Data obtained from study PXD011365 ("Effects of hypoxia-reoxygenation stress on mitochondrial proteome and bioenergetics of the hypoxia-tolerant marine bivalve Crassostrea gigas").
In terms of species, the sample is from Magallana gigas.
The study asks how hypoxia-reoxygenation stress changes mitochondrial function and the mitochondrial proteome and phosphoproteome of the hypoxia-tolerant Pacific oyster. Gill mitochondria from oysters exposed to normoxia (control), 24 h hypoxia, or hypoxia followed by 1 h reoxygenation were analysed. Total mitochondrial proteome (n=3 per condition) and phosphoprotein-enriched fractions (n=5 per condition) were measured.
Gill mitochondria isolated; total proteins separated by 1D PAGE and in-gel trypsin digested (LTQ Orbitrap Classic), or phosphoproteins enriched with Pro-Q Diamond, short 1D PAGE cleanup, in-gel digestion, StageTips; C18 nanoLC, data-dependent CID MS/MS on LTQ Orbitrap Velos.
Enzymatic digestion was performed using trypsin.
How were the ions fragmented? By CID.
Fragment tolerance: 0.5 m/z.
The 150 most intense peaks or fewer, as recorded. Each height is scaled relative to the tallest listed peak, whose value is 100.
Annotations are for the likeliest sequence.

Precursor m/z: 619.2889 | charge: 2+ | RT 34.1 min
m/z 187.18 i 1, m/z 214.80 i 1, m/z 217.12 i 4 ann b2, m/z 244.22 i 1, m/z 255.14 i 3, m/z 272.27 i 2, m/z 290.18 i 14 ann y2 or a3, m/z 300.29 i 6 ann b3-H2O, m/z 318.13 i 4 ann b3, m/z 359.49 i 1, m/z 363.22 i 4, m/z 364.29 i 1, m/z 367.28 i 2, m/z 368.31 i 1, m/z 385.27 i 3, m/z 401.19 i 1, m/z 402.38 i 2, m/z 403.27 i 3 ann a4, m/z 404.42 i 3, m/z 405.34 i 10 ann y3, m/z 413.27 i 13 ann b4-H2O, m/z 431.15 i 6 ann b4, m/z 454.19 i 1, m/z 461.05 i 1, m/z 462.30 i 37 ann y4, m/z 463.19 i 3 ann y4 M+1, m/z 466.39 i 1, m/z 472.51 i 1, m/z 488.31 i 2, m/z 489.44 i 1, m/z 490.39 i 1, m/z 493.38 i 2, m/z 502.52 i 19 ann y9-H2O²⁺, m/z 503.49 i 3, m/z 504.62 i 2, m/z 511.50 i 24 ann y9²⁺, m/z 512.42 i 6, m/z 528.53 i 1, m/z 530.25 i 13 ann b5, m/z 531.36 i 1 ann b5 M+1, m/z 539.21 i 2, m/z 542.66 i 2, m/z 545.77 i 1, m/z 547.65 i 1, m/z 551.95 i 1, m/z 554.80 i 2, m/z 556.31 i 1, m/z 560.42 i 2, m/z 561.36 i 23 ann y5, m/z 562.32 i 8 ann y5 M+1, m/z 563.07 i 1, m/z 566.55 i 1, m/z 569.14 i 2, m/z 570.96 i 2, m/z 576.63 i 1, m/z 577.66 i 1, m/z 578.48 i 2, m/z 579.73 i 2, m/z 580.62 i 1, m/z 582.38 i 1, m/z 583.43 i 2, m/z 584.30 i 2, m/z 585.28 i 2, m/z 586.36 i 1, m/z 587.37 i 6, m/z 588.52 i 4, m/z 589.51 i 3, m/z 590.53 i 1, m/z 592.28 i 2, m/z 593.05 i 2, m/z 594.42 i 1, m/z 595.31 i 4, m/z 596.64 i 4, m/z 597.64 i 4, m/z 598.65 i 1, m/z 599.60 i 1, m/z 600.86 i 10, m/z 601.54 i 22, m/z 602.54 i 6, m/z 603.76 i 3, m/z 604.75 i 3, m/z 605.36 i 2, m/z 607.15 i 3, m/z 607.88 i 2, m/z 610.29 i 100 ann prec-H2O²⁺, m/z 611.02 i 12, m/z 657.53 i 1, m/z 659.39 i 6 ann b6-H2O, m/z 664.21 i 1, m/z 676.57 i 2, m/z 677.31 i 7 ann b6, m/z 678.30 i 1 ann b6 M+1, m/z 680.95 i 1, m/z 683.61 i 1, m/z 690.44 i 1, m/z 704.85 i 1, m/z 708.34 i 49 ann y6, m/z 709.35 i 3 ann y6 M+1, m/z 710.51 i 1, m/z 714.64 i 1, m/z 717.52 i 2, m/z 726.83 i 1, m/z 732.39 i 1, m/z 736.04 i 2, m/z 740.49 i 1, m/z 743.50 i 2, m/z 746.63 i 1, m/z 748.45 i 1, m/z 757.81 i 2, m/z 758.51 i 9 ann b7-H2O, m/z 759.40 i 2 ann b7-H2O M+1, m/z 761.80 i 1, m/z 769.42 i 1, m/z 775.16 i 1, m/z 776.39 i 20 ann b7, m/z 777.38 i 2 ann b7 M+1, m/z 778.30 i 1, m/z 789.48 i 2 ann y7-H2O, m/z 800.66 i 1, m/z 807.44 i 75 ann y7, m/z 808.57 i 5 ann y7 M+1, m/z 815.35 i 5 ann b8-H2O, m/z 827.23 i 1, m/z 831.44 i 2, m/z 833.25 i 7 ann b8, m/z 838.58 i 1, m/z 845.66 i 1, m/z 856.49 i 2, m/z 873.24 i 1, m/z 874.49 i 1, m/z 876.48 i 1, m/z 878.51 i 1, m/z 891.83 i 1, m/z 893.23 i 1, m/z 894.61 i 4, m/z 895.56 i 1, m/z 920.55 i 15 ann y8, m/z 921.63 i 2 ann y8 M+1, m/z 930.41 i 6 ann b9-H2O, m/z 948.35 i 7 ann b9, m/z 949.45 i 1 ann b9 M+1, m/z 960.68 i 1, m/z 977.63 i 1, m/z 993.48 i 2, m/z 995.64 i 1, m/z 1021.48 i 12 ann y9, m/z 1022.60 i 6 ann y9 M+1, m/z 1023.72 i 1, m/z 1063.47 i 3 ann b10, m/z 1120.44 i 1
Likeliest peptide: TDTIVM[+15.9949]VGDDR [firm]
Modified residues: oxidation on M6
Calculated monoisotopic mass: 1236.5656 Da
Share of listed intensity explained: 69%
Bond coverage: 9 of 10
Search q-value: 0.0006
Observed mass: 1236.563 Da